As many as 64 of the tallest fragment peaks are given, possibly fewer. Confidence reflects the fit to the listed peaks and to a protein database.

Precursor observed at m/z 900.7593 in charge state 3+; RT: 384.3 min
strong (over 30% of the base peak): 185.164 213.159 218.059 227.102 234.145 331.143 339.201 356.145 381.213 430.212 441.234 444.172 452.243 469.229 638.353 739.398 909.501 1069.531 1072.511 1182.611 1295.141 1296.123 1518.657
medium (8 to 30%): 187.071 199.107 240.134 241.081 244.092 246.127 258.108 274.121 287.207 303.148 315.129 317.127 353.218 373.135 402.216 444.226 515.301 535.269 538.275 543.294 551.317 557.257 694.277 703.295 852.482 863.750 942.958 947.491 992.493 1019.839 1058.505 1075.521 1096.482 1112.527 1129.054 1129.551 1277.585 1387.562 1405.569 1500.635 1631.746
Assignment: ADQELC(cam)VYSHDSIIC(cam)GITSVAFSK [very strong, 99%]
Mods: carbamidomethylation on C6 and carbamidomethylation on C15 | Chemical formula: C116H182N30O40S2 | Calculated mass: 2699.2571 Da | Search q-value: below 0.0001 | From protein: G protein beta 1 subunit (TRIADDRAFT_64010, B3RZG6) | Measured neutral mass: 2699.256 Da
Peak annotations: 234.145 -> y2 | 381.213 -> y3 | 452.243 -> y4 | 551.317 -> y5 | 638.353 -> y6 | 739.398 -> y7 | 852.482 -> y8 | 909.501 -> y9 | 1069.531 -> y10 | 535.269 -> y10 2+ | 1182.611 -> y11 | 942.958 -> y17 2+ | 992.493 -> y18 2+ | 1072.511 -> y19 2+ | 1129.054 -> y20 2+ | 187.071 -> b2 | 315.129 -> b3 | 444.172 -> b4 | 557.257 -> b5 | 1405.569 -> b12 | 703.295 -> b12 2+ | 1518.657 -> b13 | 1631.746 -> b14 | 1277.585 -> b23 2+ | 1387.562 -> b12-H2O | 694.277 -> b12-H2O 2+ | 1500.635 -> b13-H2O | 218.059 -> internal C(cam)G | 244.092 -> internal DQ | 246.127 -> internal LC(cam)-CO | 258.108 -> internal QE | 274.121 -> internal LC(cam) | 331.143 -> internal IC(cam)G | 373.135 -> internal DQE | 444.226 -> internal IIC(cam)G | 1129.551 -> y20 2+ 13C

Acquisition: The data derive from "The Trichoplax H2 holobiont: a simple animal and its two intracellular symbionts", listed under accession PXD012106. The material is from Trichoplax sp. H2. Sample conditions: material: whole animals. enzyme=trypsin. Instrument: Q Exactive (fragmentation by HCD).